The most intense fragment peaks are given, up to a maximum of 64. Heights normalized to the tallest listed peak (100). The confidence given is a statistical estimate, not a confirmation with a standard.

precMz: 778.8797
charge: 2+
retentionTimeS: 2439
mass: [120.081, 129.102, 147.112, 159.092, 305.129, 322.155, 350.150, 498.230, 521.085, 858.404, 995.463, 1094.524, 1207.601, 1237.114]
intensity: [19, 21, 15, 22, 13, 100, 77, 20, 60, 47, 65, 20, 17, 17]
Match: WYIVHAYSNFEK (prob. 0.90)
Modified residues: none
Calculated mass: 1555.7460 Da
Matched intensity: 82%
Source protein: Transcription termination/antitermination protein NusG (nusG, A0A0H3CCY8)
Protein positions: 13-24
Protein's organism: Caulobacter vibrioides
Interpreted peaks: y1+ (147.11), y7+ (858.40), y8+ (995.46), y8++ (498.23), y9+ (1094.52), y10+ (1207.60), b2+ (350.15), y1-H2O+ (129.10), a2+ (322.16), Imm-F (120.08), Imm-W (159.09)

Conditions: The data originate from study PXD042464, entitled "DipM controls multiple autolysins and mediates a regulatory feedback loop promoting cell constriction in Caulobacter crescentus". Sample from Caulobacter vibrioides. Conditions of this sample: strain: NA1000 derivative; material: cells; extract: anti-FLAG co-immunoprecipitation after formaldehyde crosslinking. Peptides were produced with trypsin as the protease. For these measurements the instrument was Q Exactive Plus and fragmentation was done by HCD.